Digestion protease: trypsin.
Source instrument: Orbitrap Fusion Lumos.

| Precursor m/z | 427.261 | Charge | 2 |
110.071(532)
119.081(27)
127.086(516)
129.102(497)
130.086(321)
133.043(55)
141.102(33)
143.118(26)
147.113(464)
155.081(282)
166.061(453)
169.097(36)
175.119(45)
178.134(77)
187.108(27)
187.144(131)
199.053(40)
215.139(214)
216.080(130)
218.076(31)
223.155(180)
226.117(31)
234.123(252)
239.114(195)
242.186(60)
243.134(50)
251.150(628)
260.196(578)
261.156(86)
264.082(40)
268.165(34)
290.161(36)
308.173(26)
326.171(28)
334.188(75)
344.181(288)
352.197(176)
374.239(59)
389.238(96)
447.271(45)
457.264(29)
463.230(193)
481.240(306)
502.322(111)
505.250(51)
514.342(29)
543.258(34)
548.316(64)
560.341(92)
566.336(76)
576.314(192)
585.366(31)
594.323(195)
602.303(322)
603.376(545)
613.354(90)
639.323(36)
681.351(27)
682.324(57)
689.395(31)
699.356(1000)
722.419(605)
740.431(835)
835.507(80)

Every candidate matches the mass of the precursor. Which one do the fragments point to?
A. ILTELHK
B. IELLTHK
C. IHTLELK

C
Matched b and y ions stand at 3 for A, 3 for B and 9 for C.

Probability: 0.99
Peak annotations: 110.071: immonium H, 129.102: y1-H2O, 130.086: y1-NH3, 147.113: y1, 187.144: int. TL-CO, 215.139: int. TL, 223.155: a2, 239.114: int. HT, 242.186: y2-H2O, 243.134: int. LE, 251.150: b2, 260.196: y2, 326.171: int. TLE-H2O, 334.188: b3-H2O, 344.181: int. TLE, 352.197: b3, 389.238: y3, 447.271: b4-H2O, 457.264: int. TLEL, 481.240: int. HTLE, 502.322: y4, 576.314: b5-H2O, 594.323: b5, 603.376: y5, 689.395: b6-H2O, 722.419: y6-H2O, 740.431: y6